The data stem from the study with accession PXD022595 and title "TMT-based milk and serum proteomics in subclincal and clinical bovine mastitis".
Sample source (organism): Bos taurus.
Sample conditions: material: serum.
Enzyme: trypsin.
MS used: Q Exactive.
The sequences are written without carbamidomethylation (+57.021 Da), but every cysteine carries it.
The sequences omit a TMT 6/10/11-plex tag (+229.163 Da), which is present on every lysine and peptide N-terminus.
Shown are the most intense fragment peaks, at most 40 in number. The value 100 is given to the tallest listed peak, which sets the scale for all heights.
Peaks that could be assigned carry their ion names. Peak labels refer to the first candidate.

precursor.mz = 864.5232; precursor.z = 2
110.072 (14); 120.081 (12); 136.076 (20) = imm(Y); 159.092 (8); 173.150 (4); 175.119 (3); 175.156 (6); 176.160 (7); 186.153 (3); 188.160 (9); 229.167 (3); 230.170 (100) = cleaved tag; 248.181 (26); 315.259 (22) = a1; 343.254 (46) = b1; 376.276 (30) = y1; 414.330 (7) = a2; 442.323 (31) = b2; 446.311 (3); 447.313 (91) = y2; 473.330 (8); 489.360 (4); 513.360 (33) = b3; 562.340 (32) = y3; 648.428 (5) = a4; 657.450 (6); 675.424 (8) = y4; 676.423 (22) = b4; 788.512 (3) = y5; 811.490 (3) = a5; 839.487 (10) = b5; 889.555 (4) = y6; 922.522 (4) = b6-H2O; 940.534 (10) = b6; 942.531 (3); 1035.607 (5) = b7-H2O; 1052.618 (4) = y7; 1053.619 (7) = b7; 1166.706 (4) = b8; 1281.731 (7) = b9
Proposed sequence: LVAYYTLIN(deam)AK (high)
Modifications: deamidation on N9; Calculated monoisotopic mass: 1727.0275 Da; Explained intensity: 81%; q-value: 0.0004; Source protein: Complement C3 (C3, Q2UVX4); Position in protein: 529-539; Protein's organism: Bos taurus; Measured neutral mass: 1727.032 Da